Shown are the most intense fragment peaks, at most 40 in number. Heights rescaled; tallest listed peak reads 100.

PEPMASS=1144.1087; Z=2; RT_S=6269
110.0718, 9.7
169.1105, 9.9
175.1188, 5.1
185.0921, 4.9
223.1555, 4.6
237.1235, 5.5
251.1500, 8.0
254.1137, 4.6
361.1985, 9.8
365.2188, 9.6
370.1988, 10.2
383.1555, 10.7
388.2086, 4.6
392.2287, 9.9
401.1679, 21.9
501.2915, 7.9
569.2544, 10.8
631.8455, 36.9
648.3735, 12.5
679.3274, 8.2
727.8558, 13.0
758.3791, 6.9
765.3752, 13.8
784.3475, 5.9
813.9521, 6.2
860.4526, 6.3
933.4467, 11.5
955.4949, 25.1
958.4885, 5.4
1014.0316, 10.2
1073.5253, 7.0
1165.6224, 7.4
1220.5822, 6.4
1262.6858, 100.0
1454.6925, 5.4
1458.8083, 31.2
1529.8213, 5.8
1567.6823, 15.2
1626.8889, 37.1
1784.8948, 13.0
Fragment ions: 175.1188: y(1), 955.4949: y(8), 1165.6224: y(10), 1262.6858: y(11), 631.8455: y(11)++, 1458.8083: y(13), 1626.8889: y(15), 813.9521: y(15)++, 1014.0316: y(19)++, 185.0921: int PS, 365.2188: int PAPV, 401.1679: int PSSE, 569.2544: int PSSEPA
Candidate: FIPSSEPAPVPPIPNEQQLAR
Match probability: 0.90
Mods: none
Chemical formula: C104H163N27O31
Monoisotopic mass: 2286.2008 Da
Bond coverage: 7 of 20
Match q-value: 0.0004
Protein match: COP9 signalosome complex subunit 8 (COPS8, A0A1D5P6D2)
Residues: 200-220
Protein's organism: Gallus gallus
Measured neutral mass: 2286.203 Da
Stretches of unproven order: F1-I2, P3-E6, P7-A8, P9-V10, P12-I13, P14-A20

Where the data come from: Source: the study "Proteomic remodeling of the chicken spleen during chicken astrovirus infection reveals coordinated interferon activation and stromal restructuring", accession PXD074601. This sample is of Gallus gallus origin. Conditions of this sample: strain: specific-pathogen-free White Leghorn; material: spleen; time: 4 days post-infection. Protein digestion was performed with trypsin. Mass spectrometer used: Q Exactive.